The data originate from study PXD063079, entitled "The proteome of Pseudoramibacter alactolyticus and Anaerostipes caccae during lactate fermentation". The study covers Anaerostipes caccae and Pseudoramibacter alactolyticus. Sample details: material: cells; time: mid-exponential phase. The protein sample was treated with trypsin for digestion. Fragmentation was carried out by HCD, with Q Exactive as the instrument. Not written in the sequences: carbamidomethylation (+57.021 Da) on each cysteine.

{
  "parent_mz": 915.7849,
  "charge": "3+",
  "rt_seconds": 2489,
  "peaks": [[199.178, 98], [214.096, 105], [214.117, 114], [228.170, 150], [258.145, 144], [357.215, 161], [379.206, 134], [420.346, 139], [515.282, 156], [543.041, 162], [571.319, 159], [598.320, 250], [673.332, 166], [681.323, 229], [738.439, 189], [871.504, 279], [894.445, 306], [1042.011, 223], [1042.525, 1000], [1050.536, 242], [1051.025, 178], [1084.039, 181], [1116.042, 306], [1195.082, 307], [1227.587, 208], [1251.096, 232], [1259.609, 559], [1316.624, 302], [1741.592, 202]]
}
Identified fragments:
214.117,b4-NH3++
228.170,b2
258.145,b5++
357.215,b3
515.282,b5
598.320,b6-CH4SO
681.323,y5
1042.525,y17++
1084.039,y18-CH4SO++
1116.042,y18++
1195.082,y20++
1251.096,y21-NH3++
1259.609,y21++
What it could be: {"KVESAM[+15.9949]PNLELHLISDRDEFTER": "toss-up, 60%"}
Neutral mass: 2744.333 Da